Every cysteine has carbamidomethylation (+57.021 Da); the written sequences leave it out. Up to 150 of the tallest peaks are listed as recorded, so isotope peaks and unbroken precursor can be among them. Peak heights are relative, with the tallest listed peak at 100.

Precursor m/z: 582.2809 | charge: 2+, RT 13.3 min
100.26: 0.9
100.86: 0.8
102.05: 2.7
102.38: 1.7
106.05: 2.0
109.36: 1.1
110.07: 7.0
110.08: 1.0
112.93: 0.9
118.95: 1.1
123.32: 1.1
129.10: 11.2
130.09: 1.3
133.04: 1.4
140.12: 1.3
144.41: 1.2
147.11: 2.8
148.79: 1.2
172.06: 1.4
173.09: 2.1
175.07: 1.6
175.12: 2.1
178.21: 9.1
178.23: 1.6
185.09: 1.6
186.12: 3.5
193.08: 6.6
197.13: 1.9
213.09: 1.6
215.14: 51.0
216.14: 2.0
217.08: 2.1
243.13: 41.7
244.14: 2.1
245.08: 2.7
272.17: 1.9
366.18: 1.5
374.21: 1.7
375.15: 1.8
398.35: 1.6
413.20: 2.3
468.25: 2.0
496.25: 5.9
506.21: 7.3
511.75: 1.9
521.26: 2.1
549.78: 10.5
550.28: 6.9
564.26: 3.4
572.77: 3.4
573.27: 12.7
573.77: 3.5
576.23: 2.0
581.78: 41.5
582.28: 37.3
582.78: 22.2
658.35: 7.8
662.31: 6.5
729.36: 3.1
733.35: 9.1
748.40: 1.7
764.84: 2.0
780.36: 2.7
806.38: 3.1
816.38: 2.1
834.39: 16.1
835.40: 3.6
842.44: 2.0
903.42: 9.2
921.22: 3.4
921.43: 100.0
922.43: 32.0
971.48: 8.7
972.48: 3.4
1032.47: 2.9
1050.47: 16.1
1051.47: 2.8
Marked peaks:
106.05 → y1 +S
193.08 → y2 +S
506.21 → y5 +PSE
662.31 → y6 +R
733.35 → y7 +A
834.39 → y8 +T
921.43 → y9 +S
1050.47 → y10 +E
243.13 → b2 +LE
658.35 → b6
842.44 → b8 +PS
971.48 → b9 +E
175.07 → y2-H2O
816.38 → y8-H2O
903.42 → y9-H2O
1032.47 → y10-H2O
215.14 → a2
573.27 → precursor-H2O++
573.77 → precursor-NH3++
582.28 → precursor++
173.09 → internal TA
185.09 → internal PS
217.08 → internal ES
102.05 → imm(E)
216.14 → a2 isotope
244.14 → b2 isotope
582.78 → precursor++ isotope
835.40 → y8 isotope
922.43 → y9 isotope
972.48 → b9 isotope
1051.47 → y10 isotope
Rank 1: LESTARPSESS - confident
PTMs: none | Order taken from the database: P7-S8

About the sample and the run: Conditions of this sample: run type: standard; material: synthetic tryptic peptide pool. Spectra from Orbitrap Fusion ETD, fragmentation method HCD. The peptides are synthetic standards.